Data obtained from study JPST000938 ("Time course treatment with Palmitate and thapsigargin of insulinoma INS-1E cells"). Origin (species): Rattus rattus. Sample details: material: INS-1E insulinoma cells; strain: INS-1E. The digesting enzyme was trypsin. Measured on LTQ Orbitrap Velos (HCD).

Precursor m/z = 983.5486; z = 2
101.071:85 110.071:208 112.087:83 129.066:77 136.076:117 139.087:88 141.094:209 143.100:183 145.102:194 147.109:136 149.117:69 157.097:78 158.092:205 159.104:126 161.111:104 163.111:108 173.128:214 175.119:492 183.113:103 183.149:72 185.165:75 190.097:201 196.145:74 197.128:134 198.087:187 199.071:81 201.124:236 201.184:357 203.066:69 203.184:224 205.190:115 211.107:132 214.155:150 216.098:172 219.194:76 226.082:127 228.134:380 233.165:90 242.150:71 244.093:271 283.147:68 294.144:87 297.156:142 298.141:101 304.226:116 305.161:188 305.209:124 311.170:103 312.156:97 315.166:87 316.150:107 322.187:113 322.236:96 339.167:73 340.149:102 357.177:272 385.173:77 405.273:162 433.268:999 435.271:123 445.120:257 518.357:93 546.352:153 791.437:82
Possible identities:
1. [iTRAQ8plex]-QIVQSISDLNEIFR (90%)
Mods: an iTRAQ 8-plex tag on the N-terminus; Formula: C80[13C]7H144N23[15N]O27; Error: -0.6 ppm; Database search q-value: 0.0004; Measured neutral mass: 1965.083 Da; Order not shown by the fragments: V3-D8, L9-E11
Explained peaks: 101.07 = imm. Q; 112.09 = imm. R-NH3; 158.09 = y1-NH3+; 175.12 = y1+; 297.16 = int. VQS-H2O; 298.14 = int. ISD-H2O; 305.16 = y2-NH3+; 305.21 = tag ion; 315.17 = int. VQS; 316.15 = int. ISD; 322.19 = y2+; 339.17 = int. LNE-H2O; 357.18 = int. LNE; 405.27 = a1+; 433.27 = b1+; 435.27 = y3+; 518.36 = a2+; 546.35 = b2+; 791.44 = y6+